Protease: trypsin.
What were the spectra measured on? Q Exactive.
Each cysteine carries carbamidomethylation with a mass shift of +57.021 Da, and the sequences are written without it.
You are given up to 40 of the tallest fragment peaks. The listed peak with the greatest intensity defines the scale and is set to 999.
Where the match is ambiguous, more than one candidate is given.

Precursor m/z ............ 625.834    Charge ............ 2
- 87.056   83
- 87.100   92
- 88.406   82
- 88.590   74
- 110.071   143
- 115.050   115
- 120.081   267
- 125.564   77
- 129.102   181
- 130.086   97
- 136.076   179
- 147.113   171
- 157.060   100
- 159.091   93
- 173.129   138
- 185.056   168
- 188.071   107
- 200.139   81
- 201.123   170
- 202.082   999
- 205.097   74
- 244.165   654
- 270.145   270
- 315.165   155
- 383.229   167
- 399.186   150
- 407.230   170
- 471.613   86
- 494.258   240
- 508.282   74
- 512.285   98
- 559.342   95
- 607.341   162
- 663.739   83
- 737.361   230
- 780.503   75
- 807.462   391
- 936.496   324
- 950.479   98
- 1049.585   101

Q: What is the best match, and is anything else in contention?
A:
#1 SNLESILSYPK (almost certain)

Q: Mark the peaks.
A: 87.056 = N immonium | 129.102 = y1-H2O | 130.086 = y1-NH3 | 136.076 = Y immonium | 147.113 = y1 | 173.129 = internal SI-CO | 185.056 = b2-NH3 | 201.123 = internal SI | 202.082 = b2 | 244.165 = y2 | 315.165 = b3 | 407.230 = y3 | 494.258 = y4 | 607.341 = y5 | 807.462 = y7 | 936.496 = y8 | 1049.585 = y9